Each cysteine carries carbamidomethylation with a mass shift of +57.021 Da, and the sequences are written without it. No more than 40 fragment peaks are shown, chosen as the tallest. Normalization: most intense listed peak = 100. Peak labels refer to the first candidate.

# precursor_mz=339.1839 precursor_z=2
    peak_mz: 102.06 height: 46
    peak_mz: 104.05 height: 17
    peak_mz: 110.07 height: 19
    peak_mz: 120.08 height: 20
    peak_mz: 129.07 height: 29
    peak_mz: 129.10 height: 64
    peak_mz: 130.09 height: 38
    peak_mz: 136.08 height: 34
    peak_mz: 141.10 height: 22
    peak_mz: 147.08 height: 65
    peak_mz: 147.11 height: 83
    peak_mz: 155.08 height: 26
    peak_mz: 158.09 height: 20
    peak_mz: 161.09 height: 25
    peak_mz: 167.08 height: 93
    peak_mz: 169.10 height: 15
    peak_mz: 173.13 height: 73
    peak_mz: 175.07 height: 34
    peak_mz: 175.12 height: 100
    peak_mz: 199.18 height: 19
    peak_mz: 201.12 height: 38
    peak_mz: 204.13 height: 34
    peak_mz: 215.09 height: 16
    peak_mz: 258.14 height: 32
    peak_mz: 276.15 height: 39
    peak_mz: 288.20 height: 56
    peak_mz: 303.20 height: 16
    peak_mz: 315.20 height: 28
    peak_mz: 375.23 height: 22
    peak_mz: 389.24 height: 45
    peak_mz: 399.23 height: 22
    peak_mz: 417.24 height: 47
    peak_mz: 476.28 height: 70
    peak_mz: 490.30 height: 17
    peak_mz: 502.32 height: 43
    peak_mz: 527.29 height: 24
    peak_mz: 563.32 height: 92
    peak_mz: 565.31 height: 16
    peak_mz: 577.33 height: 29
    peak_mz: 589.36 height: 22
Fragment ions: y_1 175.12, y_3 375.23, y_1-NH3 158.09, a_2 161.09
Proposed sequence: TSGGLSR [50%]
Neutral mass: 676.353 Da

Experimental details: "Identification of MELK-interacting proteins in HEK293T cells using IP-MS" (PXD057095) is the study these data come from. The sample is from Homo sapiens. Recorded for this sample: strain: HEK293T; material: cell lysate; extract: anti-FLAG immunoprecipitate, 3×FLAG peptide eluate; time: 48 h after transfection. Digest: trypsin. The measurements used Q Exactive HF as the mass spectrometer and HCD for fragmentation.